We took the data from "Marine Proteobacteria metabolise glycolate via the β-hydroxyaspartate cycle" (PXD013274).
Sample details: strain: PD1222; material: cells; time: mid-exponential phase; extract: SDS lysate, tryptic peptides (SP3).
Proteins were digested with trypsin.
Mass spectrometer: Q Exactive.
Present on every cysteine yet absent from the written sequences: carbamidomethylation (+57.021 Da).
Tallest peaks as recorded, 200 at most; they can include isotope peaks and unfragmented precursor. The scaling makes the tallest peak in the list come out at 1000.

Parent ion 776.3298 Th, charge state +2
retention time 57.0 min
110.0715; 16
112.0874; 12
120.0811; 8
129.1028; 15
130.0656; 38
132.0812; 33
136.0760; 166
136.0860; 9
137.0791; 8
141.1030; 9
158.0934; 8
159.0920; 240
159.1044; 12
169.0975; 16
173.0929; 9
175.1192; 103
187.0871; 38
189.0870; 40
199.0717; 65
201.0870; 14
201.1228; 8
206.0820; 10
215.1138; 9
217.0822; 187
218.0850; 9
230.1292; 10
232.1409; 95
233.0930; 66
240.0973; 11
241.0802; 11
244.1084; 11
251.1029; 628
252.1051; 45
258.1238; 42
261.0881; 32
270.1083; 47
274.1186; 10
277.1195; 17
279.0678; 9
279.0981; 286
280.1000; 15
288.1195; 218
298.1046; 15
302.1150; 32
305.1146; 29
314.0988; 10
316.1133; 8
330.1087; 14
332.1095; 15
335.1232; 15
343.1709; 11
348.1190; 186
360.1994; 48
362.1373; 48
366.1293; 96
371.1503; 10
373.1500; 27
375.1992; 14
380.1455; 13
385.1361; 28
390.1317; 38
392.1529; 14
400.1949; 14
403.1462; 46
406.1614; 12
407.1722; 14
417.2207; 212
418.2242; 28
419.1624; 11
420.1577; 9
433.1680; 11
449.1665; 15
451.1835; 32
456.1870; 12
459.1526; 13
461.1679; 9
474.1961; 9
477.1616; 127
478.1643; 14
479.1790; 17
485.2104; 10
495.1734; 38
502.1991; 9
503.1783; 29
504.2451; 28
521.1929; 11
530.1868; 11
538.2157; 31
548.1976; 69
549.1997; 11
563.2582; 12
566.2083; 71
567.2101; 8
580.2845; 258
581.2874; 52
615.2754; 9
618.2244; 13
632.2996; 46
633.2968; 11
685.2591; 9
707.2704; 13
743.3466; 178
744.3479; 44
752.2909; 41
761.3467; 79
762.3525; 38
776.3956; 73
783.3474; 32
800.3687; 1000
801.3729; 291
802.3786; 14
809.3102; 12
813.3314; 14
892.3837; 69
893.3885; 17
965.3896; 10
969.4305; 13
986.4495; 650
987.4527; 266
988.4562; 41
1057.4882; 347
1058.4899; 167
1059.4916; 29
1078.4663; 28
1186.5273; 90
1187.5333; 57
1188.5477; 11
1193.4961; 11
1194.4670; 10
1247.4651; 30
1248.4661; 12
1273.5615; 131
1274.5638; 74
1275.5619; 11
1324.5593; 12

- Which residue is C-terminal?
  Arginine (R).

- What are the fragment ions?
  175.1192 = y1; 232.1409 = y2; 360.1994 = y3; 417.2207 = y4; 580.2845 = y5; 743.3466 = y6; 800.3687 = y7; 986.4495 = y8; 1057.4882 = y9; 1186.5273 = y10; 1273.5615 = y11; 279.0981 = b2; 366.1293 = b3; 495.1734 = b4; 566.2083 = b5; 752.2909 = b6; 809.3102 = b7; 158.0934 = y1-NH3; 215.1138 = y2-NH3; 343.1709 = y3-NH3; 400.1949 = y4-NH3; 563.2582 = y5-NH3; 783.3474 = y7-NH3; 969.4305 = y8-NH3; 485.2104 = y8-NH3^2; 261.0881 = b2-H2O; 348.1190 = b3-H2O; 477.1616 = b4-H2O; 548.1976 = b5-H2O; 251.1029 = a2; 538.2157 = a5; 173.0929 = internal EA-CO; 189.0870 = internal SE-CO; 199.0717 = internal SE-H2O; 201.0870 = internal EA; 217.0822 = internal SE; 230.1292 = internal AW-CO; 244.1084 = internal WG; 258.1238 = internal AW; 270.1083 = internal SEA-H2O; 288.1195 = internal SEA; 362.1373 = internal YSE-H2O; 380.1455 = internal YSE; 407.1722 = internal WGY; 451.1835 = internal YSEA; 474.1961 = internal SEAW; 112.0874 = immonium R-NH3; 136.0760 = immonium Y; 159.0920 = immonium W; 137.0791 = immonium Y M+1; 218.0850 = internal SE M+1; 252.1051 = a2 M+1; 280.1000 = b2 M+1; 418.2242 = y4 M+1; 478.1643 = b4-H2O M+1; 549.1997 = b5-H2O M+1; 567.2101 = b5 M+1; 581.2874 = y5 M+1; 744.3479 = y6 M+1; 801.3729 = y7 M+1; 802.3786 = y7 M+2; 987.4527 = y8 M+1; 988.4562 = y8 M+2; 1058.4899 = y9 M+1; 1059.4916 = y9 M+2; 1187.5333 = y10 M+1; 1274.5638 = y11 M+1; 1275.5619 = y11 M+2

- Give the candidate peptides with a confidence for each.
  #1 DYSEAWGYYGQGR: confident
Likely interfering peptide: MGETHEGASTMDWMEQEAER/3 at m/z 775.65, with 375.1992 = y3; 419.1624 = b4; 504.2451 = y4; 632.2996 = y5; 685.2591 = b6; 761.3467 = y6; 892.3837 = y7; 1078.4663 = y8; 1193.4961 = y9; 1247.4651 = b12